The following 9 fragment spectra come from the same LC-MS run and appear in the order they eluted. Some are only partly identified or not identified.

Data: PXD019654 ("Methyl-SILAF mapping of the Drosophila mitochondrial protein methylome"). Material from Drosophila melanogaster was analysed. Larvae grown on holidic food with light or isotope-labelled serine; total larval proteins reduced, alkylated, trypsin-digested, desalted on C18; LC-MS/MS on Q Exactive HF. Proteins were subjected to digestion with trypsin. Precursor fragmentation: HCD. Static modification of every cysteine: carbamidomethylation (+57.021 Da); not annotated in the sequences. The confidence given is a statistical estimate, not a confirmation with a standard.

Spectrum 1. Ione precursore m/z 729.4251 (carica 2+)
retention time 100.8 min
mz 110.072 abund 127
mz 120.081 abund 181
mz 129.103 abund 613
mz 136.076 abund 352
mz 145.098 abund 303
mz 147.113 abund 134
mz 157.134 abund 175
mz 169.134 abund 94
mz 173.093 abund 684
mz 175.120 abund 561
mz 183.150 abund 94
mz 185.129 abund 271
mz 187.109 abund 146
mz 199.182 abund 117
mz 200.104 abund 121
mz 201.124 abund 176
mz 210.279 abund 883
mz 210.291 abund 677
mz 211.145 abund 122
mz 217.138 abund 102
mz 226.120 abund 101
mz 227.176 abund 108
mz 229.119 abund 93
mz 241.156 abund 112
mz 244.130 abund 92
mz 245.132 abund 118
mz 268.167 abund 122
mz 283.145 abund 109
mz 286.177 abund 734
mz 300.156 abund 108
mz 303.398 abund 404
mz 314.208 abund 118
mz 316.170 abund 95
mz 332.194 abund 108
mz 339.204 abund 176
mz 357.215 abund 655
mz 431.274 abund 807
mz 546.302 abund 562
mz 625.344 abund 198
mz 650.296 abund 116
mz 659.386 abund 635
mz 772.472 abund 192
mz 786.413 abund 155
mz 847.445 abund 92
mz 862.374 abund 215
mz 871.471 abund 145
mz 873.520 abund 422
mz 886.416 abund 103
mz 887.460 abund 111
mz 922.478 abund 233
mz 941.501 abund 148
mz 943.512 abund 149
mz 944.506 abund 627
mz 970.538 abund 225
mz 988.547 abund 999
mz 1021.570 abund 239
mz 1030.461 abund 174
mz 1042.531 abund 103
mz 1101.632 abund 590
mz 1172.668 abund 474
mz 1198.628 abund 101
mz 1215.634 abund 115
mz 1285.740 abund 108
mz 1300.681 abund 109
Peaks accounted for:
175.12,y1 +R
431.27,y3 +QK
546.30,y4 +N[+0.9840]
659.39,y5 +I
772.47,y6 +I
873.52,y7 +T
988.55,y8 +D
1101.63,y9 +I
1172.67,y10 +A
173.09,b2 +TA
286.18,b3 +L
357.22,b4 +A
970.54,y8-H2O
268.17,b3-H2O
339.20,b4-H2O
145.10,a2
157.13,internal AL-CO
185.13,internal AL
199.18,internal II-CO
201.12,internal ID-CO
227.18,internal II
229.12,internal ID
300.16,internal AID
Best candidate: TALAIDTIIN[+0.9840]QKR
Match confidence: almost certain, 98%
Runners-up: n/a

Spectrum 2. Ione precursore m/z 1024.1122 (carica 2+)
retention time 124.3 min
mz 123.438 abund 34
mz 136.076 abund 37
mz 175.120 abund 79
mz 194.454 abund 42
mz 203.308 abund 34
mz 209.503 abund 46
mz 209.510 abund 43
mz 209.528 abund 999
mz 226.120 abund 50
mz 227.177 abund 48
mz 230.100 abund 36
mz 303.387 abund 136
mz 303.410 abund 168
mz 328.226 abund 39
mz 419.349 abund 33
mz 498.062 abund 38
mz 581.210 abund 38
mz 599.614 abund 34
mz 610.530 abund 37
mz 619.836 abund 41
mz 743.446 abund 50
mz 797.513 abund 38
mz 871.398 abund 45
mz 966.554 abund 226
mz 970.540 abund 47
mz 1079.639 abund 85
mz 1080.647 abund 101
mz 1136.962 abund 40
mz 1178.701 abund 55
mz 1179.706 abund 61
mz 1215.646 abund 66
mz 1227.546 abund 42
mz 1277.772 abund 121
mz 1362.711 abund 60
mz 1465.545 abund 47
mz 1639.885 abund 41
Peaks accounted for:
175.12,y1 +R
966.55,y9
1079.64,y10 +L
1178.70,y11 +V
1277.77,y12 +V
227.18,b2 +LL
328.23,b3 +T
1080.65,y10 iso1
1179.71,y11 iso1
Best candidate: LLTLDNVVVLPHIGSATKR as its M+1 isotope
Match confidence: highly likely, 90%
Runners-up: n/a

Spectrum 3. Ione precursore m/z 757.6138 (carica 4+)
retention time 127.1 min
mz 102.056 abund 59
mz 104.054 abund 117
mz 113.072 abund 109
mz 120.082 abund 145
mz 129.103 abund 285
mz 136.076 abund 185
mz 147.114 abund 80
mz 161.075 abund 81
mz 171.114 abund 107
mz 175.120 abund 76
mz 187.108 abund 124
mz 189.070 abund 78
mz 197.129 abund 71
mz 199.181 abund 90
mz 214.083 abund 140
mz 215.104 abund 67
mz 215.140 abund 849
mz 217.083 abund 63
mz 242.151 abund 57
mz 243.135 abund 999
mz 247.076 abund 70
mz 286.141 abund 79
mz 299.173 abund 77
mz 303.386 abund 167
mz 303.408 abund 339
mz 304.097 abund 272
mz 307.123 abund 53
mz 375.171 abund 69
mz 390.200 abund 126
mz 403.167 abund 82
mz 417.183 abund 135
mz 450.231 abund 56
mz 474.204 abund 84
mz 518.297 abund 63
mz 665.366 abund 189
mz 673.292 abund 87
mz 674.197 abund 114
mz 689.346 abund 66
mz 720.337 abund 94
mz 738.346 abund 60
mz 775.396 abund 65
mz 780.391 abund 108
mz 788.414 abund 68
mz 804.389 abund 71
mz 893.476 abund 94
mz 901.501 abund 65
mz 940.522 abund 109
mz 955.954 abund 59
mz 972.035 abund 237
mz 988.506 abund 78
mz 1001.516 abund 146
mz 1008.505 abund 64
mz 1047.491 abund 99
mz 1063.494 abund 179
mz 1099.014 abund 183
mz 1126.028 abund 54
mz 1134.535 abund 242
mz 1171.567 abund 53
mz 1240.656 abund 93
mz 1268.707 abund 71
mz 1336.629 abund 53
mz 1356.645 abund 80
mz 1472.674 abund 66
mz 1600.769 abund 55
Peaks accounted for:
147.11,y1 +K
390.20,y3 +NE
518.30,y4 +K
665.37,y5 +F
780.39,y6 +D
893.48,y7 +L
1008.51,y8 +D
1171.57,y9 +Y
1356.65,y11 +GQ
1063.49,y17 2+
1099.01,y18 2+ +A
1134.54,y19 2+ +A
243.14,b2 +IE
129.10,y1-H2O
1126.03,y19-NH3 2+
215.14,a2
161.08,internal GM-CO
171.11,internal IG
187.11,internal DV-CO
189.07,internal GM
215.10,internal DV
217.08,internal SE
242.15,internal VAA
247.08,internal MD
286.14,internal DVA
304.10,internal GMD
403.17,internal GMDV
417.18,internal IGMD
102.06,imm(E)
104.05,imm(M)
120.08,imm(F)
136.08,imm(Y)
Best candidate: IEIGMDVAASEFYKDGQYDLDFKNEK as its M+2 isotope
Match confidence: almost certain, 99%
Runners-up: n/a

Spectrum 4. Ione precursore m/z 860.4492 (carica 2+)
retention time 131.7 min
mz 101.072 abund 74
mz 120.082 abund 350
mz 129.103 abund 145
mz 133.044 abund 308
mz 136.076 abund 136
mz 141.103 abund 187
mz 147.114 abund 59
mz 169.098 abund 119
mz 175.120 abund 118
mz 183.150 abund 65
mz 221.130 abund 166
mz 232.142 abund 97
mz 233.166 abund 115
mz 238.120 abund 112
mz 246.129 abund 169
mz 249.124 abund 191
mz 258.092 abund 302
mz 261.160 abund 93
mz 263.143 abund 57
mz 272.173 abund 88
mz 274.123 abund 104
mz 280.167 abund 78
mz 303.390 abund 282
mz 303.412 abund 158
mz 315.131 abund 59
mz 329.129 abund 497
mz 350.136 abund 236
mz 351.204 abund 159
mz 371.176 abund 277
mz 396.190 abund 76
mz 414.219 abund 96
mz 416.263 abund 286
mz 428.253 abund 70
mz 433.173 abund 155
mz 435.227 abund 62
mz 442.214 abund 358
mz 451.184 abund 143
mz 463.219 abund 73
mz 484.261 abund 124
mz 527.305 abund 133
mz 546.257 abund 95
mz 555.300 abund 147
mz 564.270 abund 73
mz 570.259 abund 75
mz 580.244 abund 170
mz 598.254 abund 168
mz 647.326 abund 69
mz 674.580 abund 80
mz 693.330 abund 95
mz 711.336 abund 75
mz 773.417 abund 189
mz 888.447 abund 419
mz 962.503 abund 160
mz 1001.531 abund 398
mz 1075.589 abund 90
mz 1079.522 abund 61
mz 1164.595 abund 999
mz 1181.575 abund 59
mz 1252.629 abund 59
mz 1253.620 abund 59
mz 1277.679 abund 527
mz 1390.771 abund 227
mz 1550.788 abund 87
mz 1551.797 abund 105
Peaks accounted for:
175.12,y1 +R
232.14,y2 +G
416.26,y4 +AI
773.42,y7 +EID
888.45,y8 +D
1001.53,y9 +I
1164.60,y10 +Y
1277.68,y11 +I
1390.77,y12 +I
1550.79,y13 +C
169.10,b2 +AP
329.13,b3 +C
442.21,b4 +I
555.30,b5 +I
141.10,a2
414.22,a4
527.31,a5
246.13,internal CI-CO
258.09,internal PC
274.12,internal CI
371.18,internal PCI
484.26,internal PCII
647.33,internal PCIIY
133.04,imm(C(cam))
136.08,imm(Y)
1551.80,y13 iso1
Best candidate: APCIIYIDEIDAIGR as its M+1 isotope
Match confidence: almost certain, 99%
Runners-up: n/a

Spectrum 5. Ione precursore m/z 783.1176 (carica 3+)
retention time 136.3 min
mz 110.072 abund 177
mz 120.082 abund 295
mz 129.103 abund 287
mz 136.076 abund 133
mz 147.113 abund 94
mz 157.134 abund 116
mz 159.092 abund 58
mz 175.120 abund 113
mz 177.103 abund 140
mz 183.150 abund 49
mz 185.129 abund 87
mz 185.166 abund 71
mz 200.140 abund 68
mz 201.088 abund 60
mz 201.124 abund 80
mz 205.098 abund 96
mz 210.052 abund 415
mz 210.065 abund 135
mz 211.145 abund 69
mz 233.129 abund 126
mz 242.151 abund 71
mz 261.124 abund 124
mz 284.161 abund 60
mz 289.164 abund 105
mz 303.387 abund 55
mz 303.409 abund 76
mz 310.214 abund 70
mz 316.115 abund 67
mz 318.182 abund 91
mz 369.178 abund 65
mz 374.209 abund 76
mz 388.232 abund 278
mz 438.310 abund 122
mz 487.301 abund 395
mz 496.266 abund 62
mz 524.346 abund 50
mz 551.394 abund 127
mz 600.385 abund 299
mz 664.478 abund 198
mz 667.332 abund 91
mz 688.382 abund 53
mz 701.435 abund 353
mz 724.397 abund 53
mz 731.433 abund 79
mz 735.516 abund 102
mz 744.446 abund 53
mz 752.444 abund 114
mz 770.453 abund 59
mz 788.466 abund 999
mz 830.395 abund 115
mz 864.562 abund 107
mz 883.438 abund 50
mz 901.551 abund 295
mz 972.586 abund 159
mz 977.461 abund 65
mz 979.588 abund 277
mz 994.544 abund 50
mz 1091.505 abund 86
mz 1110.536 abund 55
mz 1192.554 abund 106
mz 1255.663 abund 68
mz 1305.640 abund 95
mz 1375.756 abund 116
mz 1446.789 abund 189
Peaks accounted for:
175.12,y1 +R
289.16,y2 +N
388.23,y3 +V
487.30,y4 +V
600.39,y5 +L
701.44,y6 +T
788.47,y7 +S
901.55,y8 +L
972.59,y9 +A
1255.66,y12 +D[-18.0106]GE
438.31,b4
551.39,b5 +I
664.48,b6 +I
735.52,b7 +A
864.56,b8 +E
979.59,b9 +D
1375.76,b13
688.38,b13 2+
1446.79,b14 +A
770.45,y7-H2O
211.15,b4-NH3 2+
157.13,internal IA-CO
185.13,internal IA
201.09,internal AE
201.12,internal LS
310.21,internal PLV
316.12,internal AED
Best candidate: KPLVIIAEDID[-18.0106]GEALSTLVVNR
Match confidence: more likely than not, 65%
Runners-up: KPLVIIAEDIDGE[-18.0106]ALSTLVVNR [less likely, 20%]
Localization is not certain.

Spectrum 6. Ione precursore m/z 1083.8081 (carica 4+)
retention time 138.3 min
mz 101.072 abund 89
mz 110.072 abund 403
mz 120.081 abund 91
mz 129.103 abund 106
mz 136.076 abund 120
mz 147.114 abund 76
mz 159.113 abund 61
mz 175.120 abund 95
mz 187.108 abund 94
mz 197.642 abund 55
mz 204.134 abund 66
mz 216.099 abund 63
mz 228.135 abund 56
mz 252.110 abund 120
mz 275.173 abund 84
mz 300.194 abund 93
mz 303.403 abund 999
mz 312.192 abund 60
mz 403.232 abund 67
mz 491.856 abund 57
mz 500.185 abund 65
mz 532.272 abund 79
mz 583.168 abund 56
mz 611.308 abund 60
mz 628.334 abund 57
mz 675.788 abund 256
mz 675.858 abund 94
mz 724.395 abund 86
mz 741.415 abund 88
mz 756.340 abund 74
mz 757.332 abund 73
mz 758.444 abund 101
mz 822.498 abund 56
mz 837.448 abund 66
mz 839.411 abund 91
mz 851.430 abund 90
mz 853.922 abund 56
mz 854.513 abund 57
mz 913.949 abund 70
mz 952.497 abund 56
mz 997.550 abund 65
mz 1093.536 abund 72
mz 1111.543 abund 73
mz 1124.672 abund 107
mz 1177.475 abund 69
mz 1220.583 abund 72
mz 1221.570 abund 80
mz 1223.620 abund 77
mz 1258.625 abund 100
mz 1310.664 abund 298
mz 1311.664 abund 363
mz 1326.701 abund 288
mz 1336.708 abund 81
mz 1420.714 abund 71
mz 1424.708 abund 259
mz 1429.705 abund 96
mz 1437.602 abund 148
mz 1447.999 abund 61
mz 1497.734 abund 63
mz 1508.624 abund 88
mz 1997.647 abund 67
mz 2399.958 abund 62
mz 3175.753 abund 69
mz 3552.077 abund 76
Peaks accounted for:
147.11,y1 +K
204.13,y2 +G
275.17,y3 +A
403.23,y4 +Q
532.27,y5 +E
758.44,y7 +LI
1326.70,y13
853.92,y16 2+ +NEH
1258.63,y23 2+
839.41,y23 3+
1497.73,y27 2+
252.11,b2 +HN
1223.62,b10
1336.71,b11 +I
851.43,b14 2+ +HNN
129.10,y1-H2O
187.11,y2-NH3
628.33,y6-NH3
741.42,y7-NH3
1420.71,y26-NH3 2+
101.07,imm(Q)
110.07,imm(H)
120.08,imm(F)
136.08,imm(Y)
Best candidate: HNTNKDTWLLIHNNIYDVTAFLNEHPGGEEVLIEQAGK as its M+2 isotope
Match confidence: highly likely, 90%
Runners-up: n/a

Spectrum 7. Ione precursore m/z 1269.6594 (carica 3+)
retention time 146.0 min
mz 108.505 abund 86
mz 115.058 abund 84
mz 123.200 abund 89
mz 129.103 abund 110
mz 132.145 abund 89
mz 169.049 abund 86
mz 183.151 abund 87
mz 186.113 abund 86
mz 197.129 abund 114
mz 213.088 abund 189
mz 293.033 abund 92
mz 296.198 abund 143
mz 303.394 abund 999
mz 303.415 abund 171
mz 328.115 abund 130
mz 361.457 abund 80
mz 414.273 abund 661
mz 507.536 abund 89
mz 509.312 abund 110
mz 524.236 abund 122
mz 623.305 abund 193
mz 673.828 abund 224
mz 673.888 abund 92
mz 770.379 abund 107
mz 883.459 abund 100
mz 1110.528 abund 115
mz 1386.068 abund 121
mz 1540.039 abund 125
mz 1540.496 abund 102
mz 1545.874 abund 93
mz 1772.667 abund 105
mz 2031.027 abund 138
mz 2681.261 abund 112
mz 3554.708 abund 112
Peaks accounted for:
414.27,y4
213.09,b2 +DP
328.12,b3 +D
524.24,b5 +PV
623.31,b6 +V
770.38,b7 +F
883.46,b8 +L
129.10,y1-H2O
296.20,internal PVV
Best candidate: DPDPVVFLENELVYGTAFPVADNVADKDFLVPIGK as its M+3 isotope
Match confidence: about even, 40%
Runners-up: DPDPVVFLENELVYGTAFPVADN[+0.9840]VADKDFLVPIGK as its M+2 isotope [less likely, 10%]; DPDPVVFLEN[+0.9840]ELVYGTAFPVADNVADKDFLVPIGK as its M+2 isotope [less likely, 10%]
The extra dalton could be deamidation or an isotope peak.

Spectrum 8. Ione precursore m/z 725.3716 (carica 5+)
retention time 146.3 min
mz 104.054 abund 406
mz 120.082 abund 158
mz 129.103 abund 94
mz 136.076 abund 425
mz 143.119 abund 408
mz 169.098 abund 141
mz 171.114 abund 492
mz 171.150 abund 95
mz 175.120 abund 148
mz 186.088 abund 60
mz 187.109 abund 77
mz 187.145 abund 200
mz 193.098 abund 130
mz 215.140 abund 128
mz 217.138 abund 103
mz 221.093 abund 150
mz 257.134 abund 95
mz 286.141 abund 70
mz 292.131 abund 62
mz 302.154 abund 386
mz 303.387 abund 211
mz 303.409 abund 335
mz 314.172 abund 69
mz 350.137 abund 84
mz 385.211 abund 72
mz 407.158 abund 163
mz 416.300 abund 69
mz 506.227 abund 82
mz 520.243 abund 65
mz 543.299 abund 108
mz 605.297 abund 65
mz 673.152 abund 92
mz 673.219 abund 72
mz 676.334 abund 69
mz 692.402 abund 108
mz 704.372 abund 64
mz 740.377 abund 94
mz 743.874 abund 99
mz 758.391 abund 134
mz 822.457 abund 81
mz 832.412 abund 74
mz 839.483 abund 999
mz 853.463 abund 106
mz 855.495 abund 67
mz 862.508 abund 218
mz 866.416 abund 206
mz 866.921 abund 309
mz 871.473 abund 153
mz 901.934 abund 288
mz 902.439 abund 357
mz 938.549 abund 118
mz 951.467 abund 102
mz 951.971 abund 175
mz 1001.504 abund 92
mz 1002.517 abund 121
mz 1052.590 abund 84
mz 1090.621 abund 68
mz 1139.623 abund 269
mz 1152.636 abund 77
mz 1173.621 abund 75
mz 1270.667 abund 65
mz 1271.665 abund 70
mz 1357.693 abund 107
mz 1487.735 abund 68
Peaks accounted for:
175.12,y1 +R
416.30,y3 +LK
839.48,y6 +PYY
938.55,y7 +V
1052.59,y8 +N
1139.62,y9 +S
1270.67,y10 +M
1357.69,y11 +S
743.87,y12 2+ +E
866.42,y15 2+ +GGM
901.93,y16 2+ +A
951.47,y17 2+ +V
171.11,b2 +AV
302.15,b3 +M
543.30,b6 +LGA
758.39,b8 +QS
871.47,b9 +L
1002.52,b10 +M
822.46,y6-NH3
740.38,b8-H2O
853.46,b9-H2O
143.12,a2
186.09,internal AGG
193.10,internal GY-CO
221.09,internal GY
286.14,internal ADV
292.13,internal GYA
314.17,internal DVV
350.14,internal YAD
385.21,internal ADVV
407.16,internal GYAD
104.05,imm(M)
136.08,imm(Y)
866.92,y15 2+ iso1
902.44,y16 2+ iso1
951.97,y17 2+ iso1
1271.67,y10 iso1
Best candidate: AVMLGAQSLMLGYADVVVAGGMESMSNVPYYLKR as its M+2 isotope
Match confidence: almost certain, 99%
Runners-up: n/a

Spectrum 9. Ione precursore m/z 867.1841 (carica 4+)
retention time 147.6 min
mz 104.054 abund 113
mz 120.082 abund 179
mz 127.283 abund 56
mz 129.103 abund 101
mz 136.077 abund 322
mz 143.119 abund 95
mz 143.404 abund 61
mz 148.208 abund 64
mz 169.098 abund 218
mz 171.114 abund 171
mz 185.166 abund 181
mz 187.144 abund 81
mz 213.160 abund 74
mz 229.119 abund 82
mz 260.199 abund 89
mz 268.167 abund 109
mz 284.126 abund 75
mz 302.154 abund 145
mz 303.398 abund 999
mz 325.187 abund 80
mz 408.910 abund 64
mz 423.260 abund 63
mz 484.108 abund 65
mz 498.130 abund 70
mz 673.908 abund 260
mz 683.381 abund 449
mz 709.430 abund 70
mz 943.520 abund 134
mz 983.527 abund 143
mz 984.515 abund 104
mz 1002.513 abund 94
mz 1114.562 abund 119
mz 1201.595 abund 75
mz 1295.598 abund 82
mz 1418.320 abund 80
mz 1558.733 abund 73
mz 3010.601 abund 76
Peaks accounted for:
260.20,y2 +LK
423.26,y3 +Y
683.38,y5 +PY
983.53,y8 +SNV
1114.56,y9 +M
1201.60,y10 +S
171.11,b2 +AV
302.15,b3 +M
1002.51,b10
129.10,y1-H2O
984.52,b10-H2O
143.12,a2
104.05,imm(M)
136.08,imm(Y)
Best candidate: AVMLGAQSLMLGYADVVVAGGMESMSNVPYYLK as its M+1 isotope
Match confidence: highly likely, 90%
Runners-up: n/a